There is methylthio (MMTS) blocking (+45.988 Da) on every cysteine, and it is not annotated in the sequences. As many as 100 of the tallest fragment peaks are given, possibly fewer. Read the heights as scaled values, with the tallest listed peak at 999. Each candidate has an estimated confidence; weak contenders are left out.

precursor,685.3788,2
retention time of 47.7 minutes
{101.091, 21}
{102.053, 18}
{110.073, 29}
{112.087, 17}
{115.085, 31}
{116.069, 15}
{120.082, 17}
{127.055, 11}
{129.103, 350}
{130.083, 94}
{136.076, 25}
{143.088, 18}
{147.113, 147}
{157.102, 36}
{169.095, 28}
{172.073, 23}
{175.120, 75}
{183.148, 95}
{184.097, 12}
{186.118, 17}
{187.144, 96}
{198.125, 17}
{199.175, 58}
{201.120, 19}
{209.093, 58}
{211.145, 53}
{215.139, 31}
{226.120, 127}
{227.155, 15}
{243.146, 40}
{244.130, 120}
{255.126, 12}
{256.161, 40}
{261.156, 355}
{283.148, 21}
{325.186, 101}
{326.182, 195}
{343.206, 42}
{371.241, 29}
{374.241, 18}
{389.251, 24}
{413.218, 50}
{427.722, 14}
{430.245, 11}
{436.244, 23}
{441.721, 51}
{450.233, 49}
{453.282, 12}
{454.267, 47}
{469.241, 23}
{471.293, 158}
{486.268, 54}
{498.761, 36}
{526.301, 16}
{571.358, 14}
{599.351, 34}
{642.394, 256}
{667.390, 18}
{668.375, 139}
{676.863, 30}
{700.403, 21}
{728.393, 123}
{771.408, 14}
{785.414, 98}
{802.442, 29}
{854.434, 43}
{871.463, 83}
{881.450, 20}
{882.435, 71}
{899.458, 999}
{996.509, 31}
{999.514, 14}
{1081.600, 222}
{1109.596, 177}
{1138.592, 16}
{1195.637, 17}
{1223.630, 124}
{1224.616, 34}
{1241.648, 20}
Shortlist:
1. TIRDIEGNPLNK (high, 90%)
Mods: none | Calculated mass: 1368.7361 Da | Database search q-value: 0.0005 | Precursor neutral mass: 1368.743 Da | Stretches of unproven order: T1-I2
Assignments: 899.458 b8, 261.156 y2, 129.103 y1-H2O, 1081.600 a10, 1109.596 b10, 471.293 y4, 147.113 y1, 1223.630 b11, 728.393 b6, 244.130 y2-NH3, 325.186 internal NPL, 785.414 b7, 187.144 a2, 183.148 internal PL-CO, 871.463 a8, 882.435 b8-NH3, 486.268 b4, 211.145 internal PL, 441.721 b8-NH3(2+), 450.233 b8(2+), 454.267 y4-NH3, 243.146 y2-H2O, 498.761 b9(2+), 599.351 b5, 215.139 b2, 996.509 b9, 676.863 precursor-NH3(2+), 371.241 b3, 469.241 b4-NH3, 172.073 internal GN, 700.403 a6, 881.450 b8-H2O, 374.241 y3, 112.087 imm. R-NH3, 1195.637 a11, 1138.592 y10-NH3, 771.408 y7, 999.514 y9, 571.358 a5, 453.282 y4-H2O

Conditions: Taxonomy: Solanum tuberosum. Sample conditions: material: tuber tissue. Proteolysis: trypsin. Spectrometer: Q Exactive.